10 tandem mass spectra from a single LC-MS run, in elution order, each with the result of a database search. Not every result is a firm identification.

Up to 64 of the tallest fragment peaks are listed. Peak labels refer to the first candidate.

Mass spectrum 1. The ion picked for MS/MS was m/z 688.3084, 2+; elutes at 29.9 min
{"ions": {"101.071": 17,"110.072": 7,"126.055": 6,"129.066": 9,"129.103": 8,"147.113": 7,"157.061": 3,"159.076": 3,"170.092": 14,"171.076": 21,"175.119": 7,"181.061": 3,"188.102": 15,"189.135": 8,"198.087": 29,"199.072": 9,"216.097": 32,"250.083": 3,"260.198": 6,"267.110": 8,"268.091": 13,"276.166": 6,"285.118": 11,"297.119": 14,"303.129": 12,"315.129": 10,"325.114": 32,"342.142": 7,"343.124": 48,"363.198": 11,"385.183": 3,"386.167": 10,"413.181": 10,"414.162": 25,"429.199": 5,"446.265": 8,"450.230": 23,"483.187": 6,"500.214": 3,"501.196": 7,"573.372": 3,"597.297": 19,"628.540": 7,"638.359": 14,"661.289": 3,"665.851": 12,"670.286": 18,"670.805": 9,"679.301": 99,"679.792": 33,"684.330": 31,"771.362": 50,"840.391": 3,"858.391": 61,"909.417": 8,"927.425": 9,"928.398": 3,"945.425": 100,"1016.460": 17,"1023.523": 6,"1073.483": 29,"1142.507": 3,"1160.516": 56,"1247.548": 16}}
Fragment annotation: y1 +R(+14.02) at 189.135, y2 +S at 276.166, y3 +S at 363.198, y4 +S at 450.230, y5 +F at 597.297, y6 +S at 684.330, y7 +S at 771.362, y8 +S at 858.391, y9 +S at 945.425, y10 +A at 1016.460, y11 +G at 1073.483, y12 +S at 1160.516, y13 +S at 1247.548, b2 +QS at 216.097, b3 +S at 303.129, y9-NH3 at 928.398, y12-H2O at 1142.507, b2-H2O at 198.087, b2-NH3 at 199.072, b3-H2O at 285.118, b4-H2O at 342.142, b4-NH3 at 343.124, b5-H2O at 413.181, b5-NH3 at 414.162, b6-H2O at 500.214, b6-NH3 at 501.196, a1 at 101.071, a2 at 188.102, parent-H2O 2+ at 679.301, parent-NH3 2+ at 679.792, internal GA at 129.066, internal AS at 159.076
ID: QSSGASSSSFSSSR(+14.02)
How sure: very likely
Could also be: none close
Cleavages seen: 13 of 13; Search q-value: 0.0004

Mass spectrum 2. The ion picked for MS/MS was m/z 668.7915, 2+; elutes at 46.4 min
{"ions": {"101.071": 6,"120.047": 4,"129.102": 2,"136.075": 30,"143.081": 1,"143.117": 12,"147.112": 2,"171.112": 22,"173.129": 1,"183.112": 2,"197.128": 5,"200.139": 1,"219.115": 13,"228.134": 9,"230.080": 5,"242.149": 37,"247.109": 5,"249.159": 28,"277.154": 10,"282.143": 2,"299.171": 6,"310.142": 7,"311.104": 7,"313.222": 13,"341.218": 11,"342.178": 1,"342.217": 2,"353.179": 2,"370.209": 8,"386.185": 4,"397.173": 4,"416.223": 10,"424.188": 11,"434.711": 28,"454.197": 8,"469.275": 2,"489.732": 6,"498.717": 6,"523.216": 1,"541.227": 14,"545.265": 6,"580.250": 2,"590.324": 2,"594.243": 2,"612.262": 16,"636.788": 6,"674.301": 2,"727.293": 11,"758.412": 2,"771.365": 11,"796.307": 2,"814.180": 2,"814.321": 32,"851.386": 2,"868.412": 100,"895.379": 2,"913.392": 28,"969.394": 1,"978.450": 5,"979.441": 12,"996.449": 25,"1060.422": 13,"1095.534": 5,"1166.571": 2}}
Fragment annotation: y1 +K at 147.112, y2 +M(+31.99) at 310.142, y3 +S at 397.173, y4 +G at 454.197, y5 +S at 541.227, y6 +A at 612.262, y7 +D at 727.293, y8 +S at 814.321, y9 +V at 913.392, y10 +M(+15.99) at 1060.422, b2 +LY at 277.154, b3 +M(+15.99) at 424.188, y1-H2O at 129.102, y5-H2O at 523.216, y8-H2O at 796.307, y9-H2O at 895.379, a2 at 249.159, parent-CH4SO 2+ at 636.788, Imm-Y at 136.075
ID: LYM(+15.99)VSDASGSM(+31.99)K
How sure: very likely
Could also be: none close
Cleavages seen: 10 of 11; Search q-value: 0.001

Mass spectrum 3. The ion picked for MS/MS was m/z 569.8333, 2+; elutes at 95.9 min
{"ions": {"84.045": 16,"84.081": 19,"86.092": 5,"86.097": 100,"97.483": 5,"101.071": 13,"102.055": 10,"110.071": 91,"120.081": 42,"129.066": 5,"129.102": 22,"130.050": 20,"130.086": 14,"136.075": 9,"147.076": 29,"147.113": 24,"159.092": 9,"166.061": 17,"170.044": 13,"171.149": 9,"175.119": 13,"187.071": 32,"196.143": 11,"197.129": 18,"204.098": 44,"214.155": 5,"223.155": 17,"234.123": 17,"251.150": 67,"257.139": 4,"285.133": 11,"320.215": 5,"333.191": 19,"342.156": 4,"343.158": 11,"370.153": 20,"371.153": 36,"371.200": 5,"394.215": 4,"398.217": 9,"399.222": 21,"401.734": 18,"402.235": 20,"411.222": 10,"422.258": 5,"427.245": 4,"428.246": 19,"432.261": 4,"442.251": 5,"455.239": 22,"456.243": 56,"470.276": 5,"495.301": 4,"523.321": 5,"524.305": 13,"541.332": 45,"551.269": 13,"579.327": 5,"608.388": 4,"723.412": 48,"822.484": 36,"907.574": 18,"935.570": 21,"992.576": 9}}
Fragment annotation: y1 +Q at 147.076, y2 +G at 204.098, b5 at 495.301, b6 +I at 608.388, b7 +D at 723.412, b8 +V at 822.484, b9 +I at 935.570, b10 +G at 992.576, y1-H2O at 129.066, y1-NH3 at 130.050, y2-NH3 at 187.071, y4-NH3 at 399.222, a9 at 907.574, Imm-Q-NH3 at 84.045, Imm-L/I at 86.097, Imm-Q at 101.071
ID: RLPGAIDVIGQ
How sure: near certain
Could also be: none close
Cleavages seen: 6 of 10; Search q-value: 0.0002

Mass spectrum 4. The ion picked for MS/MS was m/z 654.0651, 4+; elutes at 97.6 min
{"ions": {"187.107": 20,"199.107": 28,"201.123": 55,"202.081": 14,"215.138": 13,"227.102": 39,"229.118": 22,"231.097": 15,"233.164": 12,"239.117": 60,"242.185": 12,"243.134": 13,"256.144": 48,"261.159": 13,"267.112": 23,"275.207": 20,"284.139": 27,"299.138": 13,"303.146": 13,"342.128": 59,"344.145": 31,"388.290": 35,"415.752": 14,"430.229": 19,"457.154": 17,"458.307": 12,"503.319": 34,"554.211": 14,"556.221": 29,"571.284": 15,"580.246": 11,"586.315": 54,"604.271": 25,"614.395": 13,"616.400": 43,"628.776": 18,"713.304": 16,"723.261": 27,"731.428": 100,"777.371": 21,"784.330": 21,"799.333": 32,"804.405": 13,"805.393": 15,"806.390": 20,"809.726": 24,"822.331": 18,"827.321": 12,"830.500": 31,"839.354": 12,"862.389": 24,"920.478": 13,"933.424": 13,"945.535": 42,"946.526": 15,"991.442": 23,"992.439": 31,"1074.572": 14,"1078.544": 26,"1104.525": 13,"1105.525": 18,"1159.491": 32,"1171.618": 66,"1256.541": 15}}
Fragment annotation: y2 +KK at 275.207, y3 +L at 388.290, y4 +D at 503.319, y5 +L at 616.400, y6 +D at 731.428, y7 +V at 830.500, y7 2+ at 415.752, y8 +D at 945.535, y9 +E at 1074.572, y10 +P at 1171.618, y10 2+ at 586.315, y20 3+ at 777.371, y21 3+ +P at 809.726, b2 +WP at 284.139, b7 at 839.354, b12-NH3 2+ at 713.304, a2 at 256.144, internal PED at 342.128, internal EDV at 344.145, internal PEDD at 457.154, internal PPEDD at 554.211, internal PEDDV at 556.221
ID: WPPEDDVC(+57.02)KTE(+14.02)APEDVDLDLKK
How sure: toss-up
Could also be: WPPEDDVC(+57.02)K(+14.02)TEAPEDVDLDLKK [long shot]
The site of the modification is ambiguous.

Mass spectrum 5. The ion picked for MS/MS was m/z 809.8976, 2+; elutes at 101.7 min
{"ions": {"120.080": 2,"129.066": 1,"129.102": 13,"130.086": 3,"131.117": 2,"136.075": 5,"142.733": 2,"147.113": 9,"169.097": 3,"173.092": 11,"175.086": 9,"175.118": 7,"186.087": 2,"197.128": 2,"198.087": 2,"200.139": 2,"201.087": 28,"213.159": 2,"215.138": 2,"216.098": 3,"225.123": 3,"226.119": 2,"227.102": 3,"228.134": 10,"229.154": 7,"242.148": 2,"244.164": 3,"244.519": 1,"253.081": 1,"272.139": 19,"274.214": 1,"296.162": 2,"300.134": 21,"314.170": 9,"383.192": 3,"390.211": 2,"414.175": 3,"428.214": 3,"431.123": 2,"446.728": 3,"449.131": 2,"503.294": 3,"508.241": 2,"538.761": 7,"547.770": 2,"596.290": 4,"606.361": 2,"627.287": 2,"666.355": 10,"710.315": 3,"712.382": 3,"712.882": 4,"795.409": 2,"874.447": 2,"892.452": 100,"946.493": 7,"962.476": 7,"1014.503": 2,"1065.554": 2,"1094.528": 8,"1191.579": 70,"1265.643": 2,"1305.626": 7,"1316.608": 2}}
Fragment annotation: y1 +R at 175.118, y3 +NT at 390.211, y4 +I at 503.294, y5 +Y at 666.355, y6 +E at 795.409, y7 +P at 892.452, y7 2+ at 446.728, y8 +W(+15.99) at 1094.528, y8 2+ at 547.770, y9 +P at 1191.579, y9 2+ at 596.290, y10 +N at 1305.626, b2 +AE at 201.087, b3 +L at 314.170, b4 +N at 428.214, y7-H2O at 874.447, y8-H2O 2+ at 538.761, b3-H2O at 296.162, b5-NH3 at 508.241, b6-NH3 at 710.315, a2 at 173.092, internal NT-H2O at 198.087, internal LN-CO at 200.139, internal NT at 216.098, internal PE at 227.102, internal LN at 228.134, internal PW(+15.99)-CO at 272.139, internal PW(+15.99) at 300.134, internal NPW(+15.99) at 414.175, Imm-Y at 136.075
ID: AELNPW(+15.99)PEYINTR
How sure: likely
Could also be: none close

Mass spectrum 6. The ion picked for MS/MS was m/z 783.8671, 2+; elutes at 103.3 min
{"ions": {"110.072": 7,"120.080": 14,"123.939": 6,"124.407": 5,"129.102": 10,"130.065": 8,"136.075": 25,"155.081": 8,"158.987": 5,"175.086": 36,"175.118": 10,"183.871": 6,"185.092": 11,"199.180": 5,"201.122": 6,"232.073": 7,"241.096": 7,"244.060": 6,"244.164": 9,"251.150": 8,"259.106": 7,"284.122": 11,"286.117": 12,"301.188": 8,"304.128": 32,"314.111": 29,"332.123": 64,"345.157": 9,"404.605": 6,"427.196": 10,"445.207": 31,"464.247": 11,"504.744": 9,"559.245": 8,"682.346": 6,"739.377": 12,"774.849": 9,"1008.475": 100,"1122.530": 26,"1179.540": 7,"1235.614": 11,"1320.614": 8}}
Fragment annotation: y2 +PK at 244.164, y3 +G at 301.188, y4 +Y at 464.247, y6 +AF at 682.346, y7 +G at 739.377, y10 +PGD at 1008.475, y10 2+ at 504.744, y11 +N at 1122.530, y12 +L at 1235.614, b2 +W(+15.99)E at 332.123, b3 +L at 445.207, b4 +N at 559.245, y1-H2O at 129.102, b2-H2O at 314.111, b3-H2O at 427.196, a1 at 175.086, a2 at 304.128, parent-H2O 2+ at 774.849, internal PG at 155.081, Imm-F at 120.080, Imm-Y at 136.075
ID: W(+15.99)ELNPGDGAFYGPK
How sure: likely
Could also be: none close

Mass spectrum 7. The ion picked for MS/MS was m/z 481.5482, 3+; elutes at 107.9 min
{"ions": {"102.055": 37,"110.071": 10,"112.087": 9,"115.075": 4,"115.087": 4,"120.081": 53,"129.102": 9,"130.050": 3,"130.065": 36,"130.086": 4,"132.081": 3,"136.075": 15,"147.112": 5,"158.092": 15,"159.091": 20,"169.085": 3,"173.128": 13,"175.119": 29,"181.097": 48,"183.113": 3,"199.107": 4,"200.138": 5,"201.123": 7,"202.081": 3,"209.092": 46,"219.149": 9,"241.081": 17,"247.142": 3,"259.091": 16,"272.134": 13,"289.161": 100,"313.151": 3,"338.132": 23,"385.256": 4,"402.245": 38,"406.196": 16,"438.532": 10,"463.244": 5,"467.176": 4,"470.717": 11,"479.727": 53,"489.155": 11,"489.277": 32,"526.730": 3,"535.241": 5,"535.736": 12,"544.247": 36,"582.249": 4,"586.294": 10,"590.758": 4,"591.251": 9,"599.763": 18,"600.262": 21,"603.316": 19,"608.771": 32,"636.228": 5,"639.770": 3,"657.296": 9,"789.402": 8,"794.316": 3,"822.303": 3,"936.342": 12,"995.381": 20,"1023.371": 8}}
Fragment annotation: y1 +R at 175.119, y3 +GG at 289.161, y4 +L at 402.245, y5 +S at 489.277, y6 +N at 603.316, y7 +W at 789.402, y9 2+ +E(+21.98)F at 544.247, y10 2+ +E at 608.771, y11 2+ +P at 657.296, y11 3+ at 438.532, y1-NH3 at 158.092, y3-NH3 at 272.134, y6-NH3 at 586.294, y9-H2O 2+ at 535.241, y9-NH3 2+ at 535.736, y10-H2O 2+ at 599.763, y10-NH3 2+ at 600.262, b2-H2O at 209.092, b3-H2O at 338.132, b4-H2O at 489.155, b5-H2O at 636.228, b6-H2O at 822.303, b7-H2O at 936.342, b8-H2O at 1023.371, a1 at 102.055, a2 at 199.107, internal SL-CO at 173.128, internal SL-H2O at 183.113, internal SL at 201.123, internal NS at 202.081, Imm-R-NH3 at 112.087, Imm-F at 120.081, Imm-W at 159.091
ID: EPEEFWNSLGGR + a sodium ion in place of a proton (+21.982 Da) (site open)
How sure: very likely
Could also be: none close

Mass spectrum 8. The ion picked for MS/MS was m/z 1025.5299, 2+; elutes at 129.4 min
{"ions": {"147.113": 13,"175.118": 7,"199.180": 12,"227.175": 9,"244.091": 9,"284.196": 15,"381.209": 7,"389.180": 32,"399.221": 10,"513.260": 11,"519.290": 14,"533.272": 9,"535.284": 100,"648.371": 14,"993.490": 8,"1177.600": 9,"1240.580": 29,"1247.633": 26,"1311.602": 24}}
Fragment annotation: y1 +K at 147.113, y5 at 535.284, y6 +L at 648.371, y12 at 1240.580, y13 +A at 1311.602, b2 +II at 227.175, b3 +G at 284.196, a2 at 199.180, internal DQ at 244.091, internal P(+15.99)GAF at 389.180, internal IGLD at 399.221
ID: IIGLDQVAGM(+15.99)SETALP(+15.99)GAFK
How sure: long shot
Could also be: none close

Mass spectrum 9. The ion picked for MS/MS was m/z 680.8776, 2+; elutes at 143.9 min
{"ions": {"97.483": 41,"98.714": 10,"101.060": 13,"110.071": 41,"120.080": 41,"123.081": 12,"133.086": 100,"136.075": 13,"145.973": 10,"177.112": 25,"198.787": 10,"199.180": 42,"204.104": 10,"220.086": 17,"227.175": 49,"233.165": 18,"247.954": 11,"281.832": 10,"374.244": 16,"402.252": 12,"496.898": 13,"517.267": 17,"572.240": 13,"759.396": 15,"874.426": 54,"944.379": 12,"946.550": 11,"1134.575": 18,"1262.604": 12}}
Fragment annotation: y4 at 402.252, y5 +D at 517.267, y7 +EI at 759.396, y8 +D at 874.426, y10 +FI at 1134.575, b2 +IL at 227.175, b3 +F at 374.244, a2 at 199.180, Imm-F at 120.080
ID: ILFIDEIDAVGR
How sure: near certain
Could also be: none close
Cleavages seen: 6 of 11; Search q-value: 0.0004

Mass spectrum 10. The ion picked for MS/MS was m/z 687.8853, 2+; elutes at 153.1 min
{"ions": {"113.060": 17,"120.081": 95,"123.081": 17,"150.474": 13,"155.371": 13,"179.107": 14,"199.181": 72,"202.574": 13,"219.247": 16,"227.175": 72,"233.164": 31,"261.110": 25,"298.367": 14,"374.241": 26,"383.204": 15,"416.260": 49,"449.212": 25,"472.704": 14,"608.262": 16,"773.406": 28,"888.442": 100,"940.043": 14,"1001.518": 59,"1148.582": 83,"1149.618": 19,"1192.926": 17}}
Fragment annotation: y4 at 416.260, y7 +EID at 773.406, y8 +D at 888.442, y9 +I at 1001.518, y10 +F at 1148.582, b2 +IL at 227.175, b3 +F at 374.241, a2 at 199.181, Imm-F at 120.081
ID: ILFIDEIDAIGR
How sure: very likely
Could also be: none close
Cleavages seen: 5 of 11; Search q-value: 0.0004

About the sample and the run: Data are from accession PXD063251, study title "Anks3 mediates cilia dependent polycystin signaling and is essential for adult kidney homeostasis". The sample material stems from Mus musculus. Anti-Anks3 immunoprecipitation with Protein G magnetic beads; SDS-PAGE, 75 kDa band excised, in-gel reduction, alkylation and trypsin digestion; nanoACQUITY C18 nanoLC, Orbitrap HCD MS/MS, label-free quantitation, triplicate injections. Sample conditions: strain: Pkd1 flox/flox; Pax8rtTA; TetOCre; material: primary kidney cell culture; extract: anti-Anks3 immunoprecipitate, 75 kDa gel band. Digestion was done with trypsin. Instrument = Q Exactive Plus.